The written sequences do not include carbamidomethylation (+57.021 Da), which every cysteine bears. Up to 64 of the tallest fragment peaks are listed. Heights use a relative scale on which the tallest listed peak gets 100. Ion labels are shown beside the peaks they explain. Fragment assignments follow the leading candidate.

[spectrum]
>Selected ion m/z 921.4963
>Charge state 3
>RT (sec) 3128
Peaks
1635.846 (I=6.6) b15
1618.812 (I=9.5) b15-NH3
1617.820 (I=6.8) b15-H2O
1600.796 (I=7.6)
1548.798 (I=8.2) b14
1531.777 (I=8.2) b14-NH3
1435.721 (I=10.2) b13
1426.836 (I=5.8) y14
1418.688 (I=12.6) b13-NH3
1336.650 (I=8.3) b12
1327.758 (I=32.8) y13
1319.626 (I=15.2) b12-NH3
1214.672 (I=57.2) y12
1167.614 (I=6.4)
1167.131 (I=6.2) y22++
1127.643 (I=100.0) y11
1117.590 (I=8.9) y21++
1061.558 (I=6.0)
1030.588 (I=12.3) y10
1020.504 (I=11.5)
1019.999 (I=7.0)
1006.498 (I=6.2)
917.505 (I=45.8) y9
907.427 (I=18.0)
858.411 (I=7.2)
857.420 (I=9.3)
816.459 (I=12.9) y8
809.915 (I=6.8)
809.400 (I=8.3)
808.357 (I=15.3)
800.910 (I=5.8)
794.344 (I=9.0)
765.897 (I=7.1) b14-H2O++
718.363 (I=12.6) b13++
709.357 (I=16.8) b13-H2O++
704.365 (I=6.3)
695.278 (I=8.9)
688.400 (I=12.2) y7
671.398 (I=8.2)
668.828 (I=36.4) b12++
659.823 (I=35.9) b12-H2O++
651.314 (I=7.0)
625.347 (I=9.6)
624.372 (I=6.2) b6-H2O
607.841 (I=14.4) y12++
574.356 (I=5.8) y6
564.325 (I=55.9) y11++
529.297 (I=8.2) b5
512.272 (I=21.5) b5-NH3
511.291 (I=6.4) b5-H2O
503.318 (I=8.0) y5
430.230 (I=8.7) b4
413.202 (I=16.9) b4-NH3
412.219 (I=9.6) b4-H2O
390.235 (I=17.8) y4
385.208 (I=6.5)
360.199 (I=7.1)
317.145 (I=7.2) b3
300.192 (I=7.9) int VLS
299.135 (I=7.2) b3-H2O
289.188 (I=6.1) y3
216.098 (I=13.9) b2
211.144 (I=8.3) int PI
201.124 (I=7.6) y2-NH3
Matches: {"QSTLVIAEHNNEVLSPITQNAITAAK": 0.99}
PTMs: none
Mass error: +2.2 ppm
Explained intensity: 80%
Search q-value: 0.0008
Observed mass: 2761.467 Da
Termini: one end was not made by the enzyme
Stretches of unproven order: Q1-S2, I6-E12, A24-K26

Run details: The sample analysed here came from Psylliodes chrysocephalus. Experimental condition: material: whole body, adult females (pool of 4). Peptides were generated by digestion with trypsin. For these measurements the instrument was Q Exactive and fragmentation was done by HCD.